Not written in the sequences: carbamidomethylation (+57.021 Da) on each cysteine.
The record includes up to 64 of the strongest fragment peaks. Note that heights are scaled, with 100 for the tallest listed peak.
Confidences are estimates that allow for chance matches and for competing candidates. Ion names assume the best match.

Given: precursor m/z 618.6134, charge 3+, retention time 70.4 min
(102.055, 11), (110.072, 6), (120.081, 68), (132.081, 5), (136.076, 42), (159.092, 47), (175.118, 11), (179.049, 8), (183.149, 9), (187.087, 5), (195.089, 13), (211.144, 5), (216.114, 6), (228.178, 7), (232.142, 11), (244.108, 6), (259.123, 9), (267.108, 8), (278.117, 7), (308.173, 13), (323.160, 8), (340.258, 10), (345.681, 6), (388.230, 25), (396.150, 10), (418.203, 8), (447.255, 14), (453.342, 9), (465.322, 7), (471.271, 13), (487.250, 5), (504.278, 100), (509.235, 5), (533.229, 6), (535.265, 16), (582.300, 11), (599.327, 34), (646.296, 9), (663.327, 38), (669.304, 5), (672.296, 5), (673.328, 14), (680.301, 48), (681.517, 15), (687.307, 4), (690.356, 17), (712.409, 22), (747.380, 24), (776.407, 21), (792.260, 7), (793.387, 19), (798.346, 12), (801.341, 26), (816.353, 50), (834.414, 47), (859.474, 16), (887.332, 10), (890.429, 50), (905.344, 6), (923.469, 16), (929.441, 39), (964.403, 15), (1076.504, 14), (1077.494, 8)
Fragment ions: 175.12 y1 +R, 418.20 y3 +NE, 533.23 y4 +D, 680.30 y5 +F, 793.39 y6 +L, 890.43 y7 +P, 267.11 b2 +EH, 396.15 b3 +E, 509.24 b4 +L, 672.30 b5 +Y, 801.34 b6 +E, 964.40 b7 +Y, 102.06 a1, 110.07 Imm-H, 120.08 Imm-F, 136.08 Imm-Y
Interpretation: EHELYEYPLFDNER
Confidence in the match: 99%
Mods: none
Chemical formula: C84H116N20O28
Theoretical neutral mass: 1852.8268 Da
Mass error: -4.5 ppm
Cleavages seen: 11 of 13
Order not fixed by the main ion series: E1-H2, N12-E13
Looks chimeric with: GHIYDTELFIQM(+15.99)GVGR, charge 3, m/z 617.97; its peaks: 195.09 b2, 232.14 y2, 308.17 b3, 388.23 y4, 535.27 y5, 663.33 y6, 687.31 b6, 776.41 y7, 816.35 b7, 923.47 y8, 1076.50 b9

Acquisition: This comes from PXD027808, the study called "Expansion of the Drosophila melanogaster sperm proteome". Organism: Drosophila melanogaster. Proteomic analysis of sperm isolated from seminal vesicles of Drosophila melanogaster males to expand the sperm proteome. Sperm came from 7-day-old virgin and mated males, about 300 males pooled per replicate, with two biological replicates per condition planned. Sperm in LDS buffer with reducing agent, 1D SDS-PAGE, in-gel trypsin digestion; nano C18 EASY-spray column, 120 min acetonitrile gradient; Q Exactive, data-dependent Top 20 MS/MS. Sample conditions: strain: w1118; material: sperm from seminal vesicles; time: 7 days old; medium: cornmeal medium. Digestion was done with trypsin. The experiment used Q Exactive as its mass spectrometer.